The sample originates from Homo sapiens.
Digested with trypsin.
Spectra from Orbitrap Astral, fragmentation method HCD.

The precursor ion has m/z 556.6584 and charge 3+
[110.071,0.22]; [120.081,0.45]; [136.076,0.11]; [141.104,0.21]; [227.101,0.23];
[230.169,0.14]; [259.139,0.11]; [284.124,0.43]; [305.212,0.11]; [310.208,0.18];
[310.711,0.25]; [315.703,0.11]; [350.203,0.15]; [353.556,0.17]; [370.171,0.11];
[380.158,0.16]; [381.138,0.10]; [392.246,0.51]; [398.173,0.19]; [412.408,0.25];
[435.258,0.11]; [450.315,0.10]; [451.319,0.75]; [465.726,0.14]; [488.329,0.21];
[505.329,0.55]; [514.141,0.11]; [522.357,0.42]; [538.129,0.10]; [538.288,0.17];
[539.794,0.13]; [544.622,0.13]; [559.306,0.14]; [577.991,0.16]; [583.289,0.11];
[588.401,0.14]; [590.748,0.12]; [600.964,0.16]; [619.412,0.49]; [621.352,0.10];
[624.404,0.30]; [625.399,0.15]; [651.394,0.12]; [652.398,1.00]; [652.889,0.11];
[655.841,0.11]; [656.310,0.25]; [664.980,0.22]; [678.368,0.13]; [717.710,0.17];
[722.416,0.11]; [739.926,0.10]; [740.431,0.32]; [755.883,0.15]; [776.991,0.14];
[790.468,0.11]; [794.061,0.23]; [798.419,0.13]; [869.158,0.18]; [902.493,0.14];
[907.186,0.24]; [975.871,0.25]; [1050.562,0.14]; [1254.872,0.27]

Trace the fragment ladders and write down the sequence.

Charge 3+ and m/z 556.6584 put the neutral mass of the precursor at 1666.953 Da.

y series | from C-terminus | start H2O + H+ (19.018):
y1 451.319: +432.301 = K(+304.21)
y2 522.357: +71.038 = A
y3 619.412: +97.055 = P
y5 790.468: +171.056 = possibly G + N (order not shown)
MH+ - last y ion: 877.49 = a gap, left open

b ions read from the N-terminal end; the starting point is a proton (1.007):
b1 392.246: +391.239 = S with the terminal +304.21
b2 505.329: +113.083 = L/I
b3 652.398: +147.069 = F

From b 652.398, y 790.468 and the neutral mass: 226.10 = possibly E + P (order not shown)

Partial sequence: (+304.21)-SLF<226.10><171.056>PAK(+304.21). Any L could be I.

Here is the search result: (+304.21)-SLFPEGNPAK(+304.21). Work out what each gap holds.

The gap of 226.10 is PE, calculated 226.095.
The gap of 171.056 is GN, calculated 171.064.
Peptide mass: 1666.954 Da (calculated).

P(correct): 0.99
Peak identities:
451.319 → y1
522.357 → y2
619.412 → y3
310.208 → y3 2+
790.468 → y5
392.246 → b1
505.329 → b2
652.398 → b3
902.493 → y6-NH3
624.404 → a3
284.124 → int. PEG
120.081 → immonium F
305.212 → intact tag